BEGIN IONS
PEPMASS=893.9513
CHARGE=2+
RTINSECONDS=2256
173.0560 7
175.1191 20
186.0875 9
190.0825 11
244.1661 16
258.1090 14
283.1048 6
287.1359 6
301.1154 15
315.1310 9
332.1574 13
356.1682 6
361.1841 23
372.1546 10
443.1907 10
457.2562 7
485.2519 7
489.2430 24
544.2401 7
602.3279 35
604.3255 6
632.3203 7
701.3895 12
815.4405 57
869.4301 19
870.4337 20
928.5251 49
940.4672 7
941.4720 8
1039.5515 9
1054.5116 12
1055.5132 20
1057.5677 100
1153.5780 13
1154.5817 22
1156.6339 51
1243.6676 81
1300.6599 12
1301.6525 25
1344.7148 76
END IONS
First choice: AADGQTSVEINVLQGER
Confidence: secure
Cleavages seen: 13 of 16
Neutral mass: 1785.888 Da
Assigned peaks: 175.1191 (y1), 361.1841 (y3), 489.2430 (y4), 602.3279 (y5), 701.3895 (y6), 815.4405 (y7), 928.5251 (y8), 1057.5677 (y9), 1156.6339 (y10), 1243.6676 (y11), 1344.7148 (y12), 258.1090 (b3), 315.1310 (b4), 443.1907 (b5), 544.2401 (b6), 287.1359 (y2-NH3), 1039.5515 (y9-H2O), 173.0560 (internal DG), 186.0875 (internal GQ), 301.1154 (internal DGQ), 372.1546 (internal ADGQ)

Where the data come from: Sample species: Arabidopsis thaliana. Recorded for this sample: material: whole seedlings; time: 11 days old. The enzyme used for digestion was trypsin. Note that the data were acquired on Orbitrap Fusion Lumos with HCD fragmentation.